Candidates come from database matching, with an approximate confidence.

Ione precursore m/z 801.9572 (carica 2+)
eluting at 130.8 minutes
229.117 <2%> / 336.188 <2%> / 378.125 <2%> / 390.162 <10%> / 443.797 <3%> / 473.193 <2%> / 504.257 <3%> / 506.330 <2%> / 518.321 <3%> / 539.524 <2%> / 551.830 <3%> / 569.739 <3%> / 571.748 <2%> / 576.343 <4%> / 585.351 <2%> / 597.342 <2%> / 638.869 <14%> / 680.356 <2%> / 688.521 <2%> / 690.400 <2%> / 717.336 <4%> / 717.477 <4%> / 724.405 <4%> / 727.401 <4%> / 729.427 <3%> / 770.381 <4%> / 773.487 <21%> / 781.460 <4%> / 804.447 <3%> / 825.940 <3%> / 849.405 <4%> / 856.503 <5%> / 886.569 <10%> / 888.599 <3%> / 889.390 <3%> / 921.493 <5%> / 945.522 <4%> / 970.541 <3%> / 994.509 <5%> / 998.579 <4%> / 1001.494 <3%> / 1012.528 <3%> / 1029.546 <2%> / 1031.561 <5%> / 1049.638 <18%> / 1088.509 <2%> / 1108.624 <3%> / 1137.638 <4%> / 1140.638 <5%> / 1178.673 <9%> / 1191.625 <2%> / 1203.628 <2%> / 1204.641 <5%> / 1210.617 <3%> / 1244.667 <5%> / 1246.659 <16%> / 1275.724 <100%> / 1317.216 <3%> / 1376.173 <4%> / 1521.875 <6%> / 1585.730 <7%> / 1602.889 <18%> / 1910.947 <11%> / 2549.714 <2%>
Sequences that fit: {"VEVPEYLGPLLFVK": "99%"}
Chemical formula: C79H123N15O20; Theoretical neutral mass: 1601.9069 Da; Mass error: -4.4 ppm; Explained intensity: 43%; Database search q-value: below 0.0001; Protein match: Polyunsaturated fatty acid lipoxygenase ALOX15 (ALOX15, P16050); Protein positions: 51-64; Taxon: Homo sapiens; Residues the ladder does not order: V1-E2, G8-L10, L11-K14
Annotation:
229.12 → b2+
390.16 → internal PEY
506.33 → y4+
717.34 → b6+
773.49 → y7+
886.57 → y8+
1049.64 → y9+
1178.67 → y10+
1275.72 → y11+

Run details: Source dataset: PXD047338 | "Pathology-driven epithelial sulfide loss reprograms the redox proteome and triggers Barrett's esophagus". Sample source (organism): Homo sapiens. Recorded for this sample: material: esophageal biopsy. Digest: trypsin. The instrument in this experiment was timsTOF Pro 2.